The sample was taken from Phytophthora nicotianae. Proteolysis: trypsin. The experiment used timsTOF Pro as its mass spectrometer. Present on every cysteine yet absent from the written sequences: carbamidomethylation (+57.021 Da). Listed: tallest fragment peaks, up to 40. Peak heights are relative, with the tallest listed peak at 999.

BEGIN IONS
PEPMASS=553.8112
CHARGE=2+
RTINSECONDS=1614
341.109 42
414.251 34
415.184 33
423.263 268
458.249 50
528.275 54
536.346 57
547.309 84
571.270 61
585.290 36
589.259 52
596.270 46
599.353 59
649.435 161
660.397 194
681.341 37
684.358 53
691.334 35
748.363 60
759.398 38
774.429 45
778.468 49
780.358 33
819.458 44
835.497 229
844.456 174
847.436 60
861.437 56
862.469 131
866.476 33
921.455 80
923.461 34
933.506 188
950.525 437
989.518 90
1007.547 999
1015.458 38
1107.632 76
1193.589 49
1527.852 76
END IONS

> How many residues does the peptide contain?
Residues: 10.

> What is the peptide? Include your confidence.
1) VGDGELIYIK: 99%

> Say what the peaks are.
1007.547 y9
950.525 y8
423.263 y3
835.497 y7
933.506 y8-NH3
649.435 y5
989.518 y9-H2O
571.270 b6
847.436 b8
536.346 y4
684.358 b7
778.468 y6
415.184 int DGEL

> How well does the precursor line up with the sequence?
m/z calculated: 553.8082. Resulting error: +5.3 ppm.